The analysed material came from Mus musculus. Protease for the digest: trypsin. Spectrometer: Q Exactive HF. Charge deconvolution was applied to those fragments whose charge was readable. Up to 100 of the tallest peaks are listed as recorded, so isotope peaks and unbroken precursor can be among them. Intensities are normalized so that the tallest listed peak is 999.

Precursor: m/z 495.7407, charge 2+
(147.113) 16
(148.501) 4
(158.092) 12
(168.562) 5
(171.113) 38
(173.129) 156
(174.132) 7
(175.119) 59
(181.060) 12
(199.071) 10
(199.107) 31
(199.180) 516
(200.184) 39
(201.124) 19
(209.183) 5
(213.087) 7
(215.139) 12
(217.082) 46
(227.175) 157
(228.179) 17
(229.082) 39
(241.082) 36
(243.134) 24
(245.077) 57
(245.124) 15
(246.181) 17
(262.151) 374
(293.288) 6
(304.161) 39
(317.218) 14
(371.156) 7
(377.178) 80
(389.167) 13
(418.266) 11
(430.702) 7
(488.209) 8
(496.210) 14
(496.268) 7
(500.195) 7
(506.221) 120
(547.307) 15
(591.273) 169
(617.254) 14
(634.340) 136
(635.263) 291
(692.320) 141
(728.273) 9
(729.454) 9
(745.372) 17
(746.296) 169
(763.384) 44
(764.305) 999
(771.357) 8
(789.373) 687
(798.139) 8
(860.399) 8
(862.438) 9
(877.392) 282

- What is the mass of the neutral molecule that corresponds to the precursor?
  Mass (neutral) 989.467 Da, computed as (m/z − 1.00728) × 2.

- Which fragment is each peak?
  y1	175.119
y2	262.151
y3	377.178
y4	506.221
y5	635.263
y6	764.305
y7	877.392
b2	227.175
y1-17	158.092
y2-17	245.124
y4-18	488.209
y5-18	617.254
y6-18	746.296
a2	199.180
LE-28 internal	215.139
ED-28 internal	217.082
LE internal	243.134
ED internal	245.077
a2 isotope	200.184
b2 isotope	228.179

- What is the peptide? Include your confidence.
  LLEEEDSR, very strong